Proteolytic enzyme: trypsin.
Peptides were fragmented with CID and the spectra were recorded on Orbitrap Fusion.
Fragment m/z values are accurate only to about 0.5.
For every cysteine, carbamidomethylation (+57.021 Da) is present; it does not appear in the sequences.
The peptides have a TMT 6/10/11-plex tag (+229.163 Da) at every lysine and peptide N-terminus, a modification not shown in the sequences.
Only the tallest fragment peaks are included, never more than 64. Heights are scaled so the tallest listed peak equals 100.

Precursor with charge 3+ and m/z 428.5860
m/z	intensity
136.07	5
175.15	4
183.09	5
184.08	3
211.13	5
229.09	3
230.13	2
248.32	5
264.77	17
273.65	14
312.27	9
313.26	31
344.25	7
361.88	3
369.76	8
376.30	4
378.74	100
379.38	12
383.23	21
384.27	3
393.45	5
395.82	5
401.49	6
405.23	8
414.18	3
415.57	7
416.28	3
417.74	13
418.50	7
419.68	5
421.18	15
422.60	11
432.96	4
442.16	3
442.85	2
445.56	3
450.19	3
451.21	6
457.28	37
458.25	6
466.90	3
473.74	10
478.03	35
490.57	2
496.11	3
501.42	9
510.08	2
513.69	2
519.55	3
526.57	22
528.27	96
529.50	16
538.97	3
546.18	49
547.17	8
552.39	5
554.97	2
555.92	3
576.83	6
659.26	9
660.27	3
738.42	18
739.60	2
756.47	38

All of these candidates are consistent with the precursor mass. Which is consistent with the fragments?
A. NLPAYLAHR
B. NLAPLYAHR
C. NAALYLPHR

B (NLAPLYAHR). Matched b and y ions: 10 for A, 14 for B and 5 for C.

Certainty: near certain
Annotation:
  175.15 y1
  312.27 y2
  383.23 y3
  546.18 y4
  273.65 y4++
  659.26 y5
  756.47 y6
  378.74 y6++
  414.18 y7++
  344.25 b1
  457.28 b2
  528.27 b3
  313.26 b4++
  738.42 b5
  369.76 b5++
  478.03 b7-H2O++
  264.77 b3++ or y4-H2O++
  422.60 parent-H2O+++
  136.07 immonium Y
  384.27 y3 13C
  458.25 b2 13C
  547.17 y4 13C
  660.27 y5 13C
  739.60 b5 13C